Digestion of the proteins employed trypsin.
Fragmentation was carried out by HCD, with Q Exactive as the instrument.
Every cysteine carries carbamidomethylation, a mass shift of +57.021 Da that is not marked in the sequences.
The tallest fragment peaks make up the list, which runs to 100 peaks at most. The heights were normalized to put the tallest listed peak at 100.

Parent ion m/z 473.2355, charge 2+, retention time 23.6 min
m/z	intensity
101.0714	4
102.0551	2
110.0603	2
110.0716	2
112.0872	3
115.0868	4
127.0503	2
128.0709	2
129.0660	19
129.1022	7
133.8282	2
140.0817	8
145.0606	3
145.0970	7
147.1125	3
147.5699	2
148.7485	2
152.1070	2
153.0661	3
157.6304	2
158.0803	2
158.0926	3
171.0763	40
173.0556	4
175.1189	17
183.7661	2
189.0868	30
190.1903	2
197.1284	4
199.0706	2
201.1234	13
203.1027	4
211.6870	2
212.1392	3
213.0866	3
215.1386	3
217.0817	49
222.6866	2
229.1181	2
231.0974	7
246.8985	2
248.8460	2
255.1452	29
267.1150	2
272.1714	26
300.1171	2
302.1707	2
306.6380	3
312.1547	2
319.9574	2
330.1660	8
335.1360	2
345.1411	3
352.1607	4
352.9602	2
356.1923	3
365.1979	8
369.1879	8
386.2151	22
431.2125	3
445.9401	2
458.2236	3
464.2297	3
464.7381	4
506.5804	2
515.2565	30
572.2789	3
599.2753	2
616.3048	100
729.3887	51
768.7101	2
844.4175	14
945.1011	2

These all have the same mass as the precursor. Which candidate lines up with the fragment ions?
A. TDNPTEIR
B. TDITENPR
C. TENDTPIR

It's B: TDITENPR. Matched b and y ions: 5 for A, 11 for B and 4 for C.

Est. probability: 99%
Fragment assignments:
102.0551,immonium E
112.0872,immonium R-NH3
158.0926,y1-NH3
175.1189,y1
189.0868,a2
197.1284,int(IT-H2O)
199.0706,b2-H2O
201.1234,int(DI-CO)
203.1027,int(TE-CO)
213.0866,int(TE-H2O)
215.1386,int(IT)
217.0817,b2
229.1181,int(DI)
231.0974,int(TE)
255.1452,y2-NH3
272.1714,y2
302.1707,a3
312.1547,b3-H2O
330.1660,b3
345.1411,int(TEN)
356.1923,y6-H2O^2
365.1979,y6^2
369.1879,y3-NH3
386.2151,y3
431.2125,b4
458.2236,int(ITEN)
464.2297,p-H2O^2
515.2565,y4
599.2753,y5-NH3
616.3048,y5
729.3887,y6
844.4175,y7